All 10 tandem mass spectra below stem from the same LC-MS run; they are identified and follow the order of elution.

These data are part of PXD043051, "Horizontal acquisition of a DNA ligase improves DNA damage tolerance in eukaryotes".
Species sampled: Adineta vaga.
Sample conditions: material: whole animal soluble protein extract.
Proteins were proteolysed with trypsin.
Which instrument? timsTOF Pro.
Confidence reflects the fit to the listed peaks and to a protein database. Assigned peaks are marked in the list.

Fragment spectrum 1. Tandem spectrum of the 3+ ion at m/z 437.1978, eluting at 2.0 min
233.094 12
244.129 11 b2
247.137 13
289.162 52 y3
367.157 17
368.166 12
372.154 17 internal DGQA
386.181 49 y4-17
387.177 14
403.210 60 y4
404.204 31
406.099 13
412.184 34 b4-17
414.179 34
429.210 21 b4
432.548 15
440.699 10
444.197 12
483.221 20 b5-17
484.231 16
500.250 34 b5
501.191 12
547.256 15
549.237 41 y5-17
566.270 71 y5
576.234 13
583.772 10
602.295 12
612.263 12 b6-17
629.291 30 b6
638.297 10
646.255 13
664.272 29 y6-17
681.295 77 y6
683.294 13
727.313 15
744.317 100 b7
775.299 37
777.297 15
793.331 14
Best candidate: KDGQAEDYNGGR (prob. 0.99)
Molecular formula: C52H80N18O22; Error: +1.6 ppm

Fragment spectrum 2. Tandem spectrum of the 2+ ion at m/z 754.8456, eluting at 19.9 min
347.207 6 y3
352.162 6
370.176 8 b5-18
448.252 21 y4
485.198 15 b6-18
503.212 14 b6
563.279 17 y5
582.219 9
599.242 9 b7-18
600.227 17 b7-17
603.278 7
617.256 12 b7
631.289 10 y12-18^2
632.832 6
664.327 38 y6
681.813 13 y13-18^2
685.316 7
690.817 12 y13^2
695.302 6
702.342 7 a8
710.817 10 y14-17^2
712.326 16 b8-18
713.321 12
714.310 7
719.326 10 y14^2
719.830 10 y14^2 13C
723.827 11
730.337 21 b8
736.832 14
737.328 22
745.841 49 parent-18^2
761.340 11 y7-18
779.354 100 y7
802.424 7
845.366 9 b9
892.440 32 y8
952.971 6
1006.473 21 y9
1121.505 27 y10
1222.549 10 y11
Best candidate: AGTGTDNIDTDTATR (prob. 0.99)
Molecular formula: C58H97N19O28; Error: +1.1 ppm

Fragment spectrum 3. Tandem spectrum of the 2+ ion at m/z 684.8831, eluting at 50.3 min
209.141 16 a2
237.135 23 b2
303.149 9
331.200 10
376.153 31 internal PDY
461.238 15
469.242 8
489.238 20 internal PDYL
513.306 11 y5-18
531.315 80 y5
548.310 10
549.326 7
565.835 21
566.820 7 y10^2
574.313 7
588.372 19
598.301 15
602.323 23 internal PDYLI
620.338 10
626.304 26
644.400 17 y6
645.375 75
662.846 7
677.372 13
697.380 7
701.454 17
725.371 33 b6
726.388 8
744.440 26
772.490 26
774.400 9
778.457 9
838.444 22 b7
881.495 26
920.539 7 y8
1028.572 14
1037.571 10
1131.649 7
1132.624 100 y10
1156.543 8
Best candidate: HVPDYLIPSSLK (prob. 0.90)
Molecular formula: C64H101N15O18; Error: +4.9 ppm

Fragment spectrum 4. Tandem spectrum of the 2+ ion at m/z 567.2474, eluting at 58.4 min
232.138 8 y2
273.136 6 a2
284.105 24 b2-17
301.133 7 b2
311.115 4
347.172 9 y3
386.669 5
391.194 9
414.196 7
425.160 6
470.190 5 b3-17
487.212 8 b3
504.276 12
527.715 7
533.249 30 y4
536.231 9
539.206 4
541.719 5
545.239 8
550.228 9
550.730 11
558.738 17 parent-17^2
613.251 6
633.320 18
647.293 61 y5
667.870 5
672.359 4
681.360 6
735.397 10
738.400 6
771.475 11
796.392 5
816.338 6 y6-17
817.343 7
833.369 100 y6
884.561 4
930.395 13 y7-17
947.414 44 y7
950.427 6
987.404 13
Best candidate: WNWNWDGR (prob. 0.99)
Molecular formula: C53H64N16O13; Error: -3.2 ppm

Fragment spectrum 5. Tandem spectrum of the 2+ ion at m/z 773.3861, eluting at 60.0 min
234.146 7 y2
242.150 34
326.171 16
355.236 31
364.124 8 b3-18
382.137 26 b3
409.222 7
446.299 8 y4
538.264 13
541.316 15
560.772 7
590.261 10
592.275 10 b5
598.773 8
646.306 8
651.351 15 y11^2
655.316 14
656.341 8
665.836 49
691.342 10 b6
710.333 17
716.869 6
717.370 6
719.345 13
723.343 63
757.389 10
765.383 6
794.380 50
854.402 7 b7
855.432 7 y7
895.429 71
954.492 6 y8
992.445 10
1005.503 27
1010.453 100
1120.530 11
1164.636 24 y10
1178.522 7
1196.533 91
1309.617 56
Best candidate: DEHPLVYMDVLSK (prob. 0.90)
Molecular formula: C69H108N16O22S; Error: +2.0 ppm

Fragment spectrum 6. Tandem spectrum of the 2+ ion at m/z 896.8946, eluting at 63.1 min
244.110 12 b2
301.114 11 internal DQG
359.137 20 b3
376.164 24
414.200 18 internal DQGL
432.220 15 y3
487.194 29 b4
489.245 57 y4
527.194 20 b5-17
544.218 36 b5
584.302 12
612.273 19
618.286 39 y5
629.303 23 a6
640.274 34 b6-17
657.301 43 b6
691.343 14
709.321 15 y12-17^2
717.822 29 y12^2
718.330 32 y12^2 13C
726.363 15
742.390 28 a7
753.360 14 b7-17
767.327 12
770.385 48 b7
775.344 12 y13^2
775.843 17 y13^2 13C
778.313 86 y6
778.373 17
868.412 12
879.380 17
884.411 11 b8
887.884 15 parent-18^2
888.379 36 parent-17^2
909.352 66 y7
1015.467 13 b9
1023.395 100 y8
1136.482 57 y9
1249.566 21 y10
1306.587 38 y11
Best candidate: GWDQGLLNMC[Carbamidomethyl]EGEQR (prob. 0.99)
Molecular formula: C73H113N23O26S2; Error: +4.3 ppm

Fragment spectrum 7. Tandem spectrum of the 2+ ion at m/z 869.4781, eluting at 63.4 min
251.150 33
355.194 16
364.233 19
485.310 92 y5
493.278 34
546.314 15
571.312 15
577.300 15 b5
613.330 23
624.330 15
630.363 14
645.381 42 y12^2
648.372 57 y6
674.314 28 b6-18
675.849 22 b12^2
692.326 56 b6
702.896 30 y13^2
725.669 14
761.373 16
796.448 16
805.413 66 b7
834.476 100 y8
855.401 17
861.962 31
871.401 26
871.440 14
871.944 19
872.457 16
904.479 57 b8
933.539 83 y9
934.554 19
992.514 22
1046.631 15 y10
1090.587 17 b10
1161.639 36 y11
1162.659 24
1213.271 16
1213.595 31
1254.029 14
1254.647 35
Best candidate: FSVDKDLVSVYPAVAK (prob. 0.99)
Molecular formula: C81H128N18O24; Error: +3.9 ppm

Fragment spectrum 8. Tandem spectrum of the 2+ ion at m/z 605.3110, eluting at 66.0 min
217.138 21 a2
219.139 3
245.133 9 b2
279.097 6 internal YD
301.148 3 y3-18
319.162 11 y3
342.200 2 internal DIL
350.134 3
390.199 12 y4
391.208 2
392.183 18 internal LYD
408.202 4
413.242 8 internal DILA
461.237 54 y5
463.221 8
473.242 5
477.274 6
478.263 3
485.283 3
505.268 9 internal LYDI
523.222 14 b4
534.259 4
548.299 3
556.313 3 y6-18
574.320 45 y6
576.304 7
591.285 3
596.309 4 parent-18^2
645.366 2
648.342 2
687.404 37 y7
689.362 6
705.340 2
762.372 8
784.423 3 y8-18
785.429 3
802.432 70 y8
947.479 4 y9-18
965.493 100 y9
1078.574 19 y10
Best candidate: MLYDILAADGK (prob. 0.99)
Molecular formula: C54H88N12O17S; Error: -3.0 ppm

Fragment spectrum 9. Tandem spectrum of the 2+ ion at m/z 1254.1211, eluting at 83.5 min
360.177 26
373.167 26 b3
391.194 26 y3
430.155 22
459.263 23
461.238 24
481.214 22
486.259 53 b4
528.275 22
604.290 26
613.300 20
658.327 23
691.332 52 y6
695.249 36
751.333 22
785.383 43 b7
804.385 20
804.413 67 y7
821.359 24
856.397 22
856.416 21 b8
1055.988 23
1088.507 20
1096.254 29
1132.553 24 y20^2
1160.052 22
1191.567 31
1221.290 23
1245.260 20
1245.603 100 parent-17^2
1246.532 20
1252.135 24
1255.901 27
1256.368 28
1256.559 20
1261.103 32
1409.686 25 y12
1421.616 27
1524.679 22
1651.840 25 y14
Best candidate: KDELGNQAEITELFDLSNVTDR (prob. 0.90)
Molecular formula: C106H171N29O41; Error: +3.6 ppm

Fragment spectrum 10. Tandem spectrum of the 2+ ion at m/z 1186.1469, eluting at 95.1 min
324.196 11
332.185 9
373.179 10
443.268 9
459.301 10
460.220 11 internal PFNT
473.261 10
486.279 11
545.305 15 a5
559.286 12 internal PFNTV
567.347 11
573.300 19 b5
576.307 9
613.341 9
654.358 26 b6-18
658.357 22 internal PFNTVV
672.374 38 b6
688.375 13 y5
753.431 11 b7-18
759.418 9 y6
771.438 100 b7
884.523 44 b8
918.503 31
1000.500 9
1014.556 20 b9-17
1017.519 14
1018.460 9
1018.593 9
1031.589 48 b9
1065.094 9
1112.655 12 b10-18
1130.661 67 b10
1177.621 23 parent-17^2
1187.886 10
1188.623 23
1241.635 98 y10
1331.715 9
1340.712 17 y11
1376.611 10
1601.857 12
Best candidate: LPFNTVVLFVPQQEAWVVER (prob. 0.90)
Molecular formula: C113H171N27O29; Error: +2.4 ppm